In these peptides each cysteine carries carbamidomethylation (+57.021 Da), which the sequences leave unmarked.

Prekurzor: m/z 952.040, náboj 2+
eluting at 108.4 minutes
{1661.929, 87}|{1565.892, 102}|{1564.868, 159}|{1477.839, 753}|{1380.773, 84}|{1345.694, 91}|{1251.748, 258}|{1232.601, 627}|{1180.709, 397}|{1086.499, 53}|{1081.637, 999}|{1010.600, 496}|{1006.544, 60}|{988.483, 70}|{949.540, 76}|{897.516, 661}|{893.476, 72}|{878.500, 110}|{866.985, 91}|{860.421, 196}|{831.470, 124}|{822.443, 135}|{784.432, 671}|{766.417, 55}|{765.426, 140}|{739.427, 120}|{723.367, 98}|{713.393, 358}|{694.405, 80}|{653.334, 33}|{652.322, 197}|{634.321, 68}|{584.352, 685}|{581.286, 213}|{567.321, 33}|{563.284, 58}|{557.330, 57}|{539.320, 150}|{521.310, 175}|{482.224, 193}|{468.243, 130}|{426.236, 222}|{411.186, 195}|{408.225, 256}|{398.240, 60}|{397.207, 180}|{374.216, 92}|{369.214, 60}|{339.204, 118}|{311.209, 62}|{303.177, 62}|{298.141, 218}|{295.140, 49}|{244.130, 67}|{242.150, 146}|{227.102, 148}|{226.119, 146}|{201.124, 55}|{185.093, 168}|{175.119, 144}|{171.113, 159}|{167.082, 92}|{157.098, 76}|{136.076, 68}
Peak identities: 1081.637 [y10], 1477.839 [y14], 584.352 [y5], 784.432 [y7], 897.516 [y8], 1010.600 [y9], 1180.709 [y11], 713.393 [y6], 1251.748 [y12], 408.225 [b5-H2O], 426.236 [b5], 298.141 [int. PEA], 652.322 [b7], 411.186 [int. PSPE], 482.224 [int. PSPEA], 397.207 [int. PEAV], 185.093 [int. PS], 1564.868 [y15], 171.113 [b2], 227.102 [int. PE], 226.119 [int. GAP], 242.150 [b3], 175.119 [y1], 822.443 [b9], 468.243 [int. PEAVA], 831.470 [y16^2], 739.427 [y14^2], 339.204 [b4], 723.367 [b8], 374.216 [y3], 167.082 [int. PS-H2O], 866.985 [y17^2], 1661.929 [y16], 1380.773 [y13], 157.098 [int. PS-CO], 893.476 [b10], 634.321 [b7-H2O], 303.177 [y2], 311.209 [a4], 398.240 [a5], 766.417 [y7-H2O], 567.321 [y5-NH3]
Possible identities:
#1 LGAPSPEAVALLAEPLAQR (prob. 99%)
Monoisotopic mass: 1902.0575 Da; Explained intensity: 79%; Backbone bonds with an ion: 16 of 18; Order not shown by the fragments: L1-G2, P15-L16

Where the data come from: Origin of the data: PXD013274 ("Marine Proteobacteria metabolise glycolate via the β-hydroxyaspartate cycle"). Material from Paracoccus denitrificans PD1222 was analysed. Recorded for this sample: strain: PD1222; material: cells; time: mid-exponential phase; extract: SDS lysate, tryptic peptides (SP3). Enzyme used for proteolysis: trypsin. What were the spectra measured on? Q Exactive.